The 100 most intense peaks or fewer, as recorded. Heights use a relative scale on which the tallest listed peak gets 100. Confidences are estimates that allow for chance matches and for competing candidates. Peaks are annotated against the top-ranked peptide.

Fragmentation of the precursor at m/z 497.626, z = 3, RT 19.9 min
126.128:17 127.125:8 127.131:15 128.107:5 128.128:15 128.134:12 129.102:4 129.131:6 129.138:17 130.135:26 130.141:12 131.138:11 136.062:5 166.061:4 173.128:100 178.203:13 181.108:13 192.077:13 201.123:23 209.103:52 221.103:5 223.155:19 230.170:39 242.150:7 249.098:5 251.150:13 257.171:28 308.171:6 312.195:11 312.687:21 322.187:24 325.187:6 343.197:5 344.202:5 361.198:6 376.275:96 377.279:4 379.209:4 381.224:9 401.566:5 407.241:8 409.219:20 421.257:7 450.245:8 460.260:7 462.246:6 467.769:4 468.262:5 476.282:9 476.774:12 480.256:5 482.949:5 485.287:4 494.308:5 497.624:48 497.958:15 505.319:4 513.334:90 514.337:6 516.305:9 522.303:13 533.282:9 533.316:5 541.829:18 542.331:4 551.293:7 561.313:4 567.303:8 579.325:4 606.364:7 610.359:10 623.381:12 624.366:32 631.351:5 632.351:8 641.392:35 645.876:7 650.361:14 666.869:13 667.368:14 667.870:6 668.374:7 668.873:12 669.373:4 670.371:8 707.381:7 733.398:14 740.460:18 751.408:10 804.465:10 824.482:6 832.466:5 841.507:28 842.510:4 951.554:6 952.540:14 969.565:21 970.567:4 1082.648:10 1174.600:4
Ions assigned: [(376.28, "y(1)"), (513.33, "y(2)"), (257.17, "y(2)++"), (641.39, "y(3)"), (740.46, "y(4)"), (841.51, "y(5)"), (421.26, "y(5)++"), (969.57, "y(6)"), (485.29, "y(6)++"), (1082.65, "y(7)"), (541.83, "y(7)++"), (610.36, "y(8)++"), (407.24, "y(8)+++"), (645.88, "y(9)++"), (201.12, "b(2)"), (409.22, "b(4)"), (522.30, "b(5)"), (650.36, "b(6)"), (751.41, "b(7)"), (623.38, "y(3)-H2O"), (624.37, "y(3)-NH3"), (312.69, "y(3)-NH3++"), (824.48, "y(5)-NH3"), (951.55, "y(6)-H2O"), (952.54, "y(6)-NH3"), (476.28, "y(6)-H2O++"), (476.77, "y(6)-NH3++"), (533.32, "y(7)-NH3++"), (632.35, "b(6)-H2O"), (733.40, "b(7)-H2O"), (832.47, "b(8)-H2O"), (173.13, "a(2)"), (381.22, "a(4)"), (494.31, "a(5)"), (497.62, "prec+++"), (181.11, "int. AH-CO"), (209.10, "int. AH"), (223.16, "int. HI-CO"), (242.15, "int. IQ"), (251.15, "int. HI"), (308.17, "int. VAH"), (322.19, "int. AHI"), (325.19, "int. IQT-H2O"), (343.20, "int. IQT"), (379.21, "int. HIQ"), (450.25, "int. AHIQ"), (480.26, "int. HIQT"), (230.17, "tag ion"), (126.13, "tag reporter"), (127.13, "tag reporter"), (127.13, "tag reporter"), (128.13, "tag reporter"), (128.13, "tag reporter"), (129.13, "tag reporter"), (129.14, "tag reporter"), (130.14, "tag reporter"), (130.14, "tag reporter"), (131.14, "tag reporter"), (377.28, "y(1) 13C"), (497.96, "prec+++ 13C"), (514.34, "y(2) 13C"), (542.33, "y(7)++ 13C"), (842.51, "y(5) 13C"), (970.57, "y(6) 13C")]
Ranking:
- TVAHIQTVQHK(+229.16) | high, 99%
Modifications: a TMT 6/10/11-plex tag on K11; Elemental formula: C63[13C]4H112N19[15N]O18; Share of listed intensity explained: 82%; Protein: Long-chain specific acyl-CoA dehydrogenase, mitochondrial (Acadl, P51174); Residues: 323-333; Taxon: Mus musculus; Precursor neutral mass: 1489.856 Da; Residues whose order the peaks leave open: T1-V2

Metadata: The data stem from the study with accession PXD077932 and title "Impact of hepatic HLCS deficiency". Sample source (organism): Mus musculus. The sample: run type: fraction series; material: liver; genotype: Hlcs floxed; time: 24 h fasted; tmt mix: eGFP-injected control and iCre-injected Hlcs liver knockout; fraction: 18. Digestion was done with trypsin. The spectra come from Orbitrap Fusion Lumos, and fragmentation was by HCD.